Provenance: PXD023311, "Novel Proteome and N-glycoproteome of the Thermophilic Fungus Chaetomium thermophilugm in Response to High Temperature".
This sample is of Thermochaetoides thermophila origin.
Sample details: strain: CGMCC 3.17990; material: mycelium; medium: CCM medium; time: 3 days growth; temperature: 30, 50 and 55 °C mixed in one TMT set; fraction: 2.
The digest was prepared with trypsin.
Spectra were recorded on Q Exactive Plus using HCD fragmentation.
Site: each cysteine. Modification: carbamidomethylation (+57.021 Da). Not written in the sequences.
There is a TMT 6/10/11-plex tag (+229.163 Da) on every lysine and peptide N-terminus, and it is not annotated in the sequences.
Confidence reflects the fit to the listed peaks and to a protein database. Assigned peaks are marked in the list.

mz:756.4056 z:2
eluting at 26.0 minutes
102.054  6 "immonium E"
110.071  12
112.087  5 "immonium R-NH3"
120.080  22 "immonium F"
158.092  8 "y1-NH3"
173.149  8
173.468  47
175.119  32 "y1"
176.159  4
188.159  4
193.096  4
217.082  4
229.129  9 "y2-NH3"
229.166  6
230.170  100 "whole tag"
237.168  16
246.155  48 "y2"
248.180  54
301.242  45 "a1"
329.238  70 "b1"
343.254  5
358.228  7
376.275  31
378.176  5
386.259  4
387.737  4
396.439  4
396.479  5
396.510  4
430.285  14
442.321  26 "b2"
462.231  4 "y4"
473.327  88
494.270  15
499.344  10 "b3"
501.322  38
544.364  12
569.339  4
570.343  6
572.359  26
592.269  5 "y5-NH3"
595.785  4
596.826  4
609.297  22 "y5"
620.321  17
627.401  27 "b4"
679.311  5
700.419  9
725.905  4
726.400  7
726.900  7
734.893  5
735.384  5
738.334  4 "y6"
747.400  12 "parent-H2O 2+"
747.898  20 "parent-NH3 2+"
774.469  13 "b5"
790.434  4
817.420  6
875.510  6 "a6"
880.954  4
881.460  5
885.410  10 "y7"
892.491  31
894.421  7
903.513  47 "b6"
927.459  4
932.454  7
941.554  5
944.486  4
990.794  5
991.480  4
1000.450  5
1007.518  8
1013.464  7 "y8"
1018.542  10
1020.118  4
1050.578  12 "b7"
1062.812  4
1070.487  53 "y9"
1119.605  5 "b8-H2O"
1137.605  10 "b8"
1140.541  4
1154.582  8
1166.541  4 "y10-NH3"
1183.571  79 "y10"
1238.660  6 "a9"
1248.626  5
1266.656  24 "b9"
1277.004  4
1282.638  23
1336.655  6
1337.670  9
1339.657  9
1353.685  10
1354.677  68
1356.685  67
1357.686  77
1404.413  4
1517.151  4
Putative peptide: VIGQFEFSEAR
Posterior probability: 99%
Mods: only the fixed ones
Calculated mass: 1510.7983 Da
Error: -1.1 ppm
Intensity explained: 45%
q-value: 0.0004
Protein match: Protein CFT1 (CTHT_0058560, G0SCW0)
Protein positions: 586-596
Order not fixed by the main ion series: none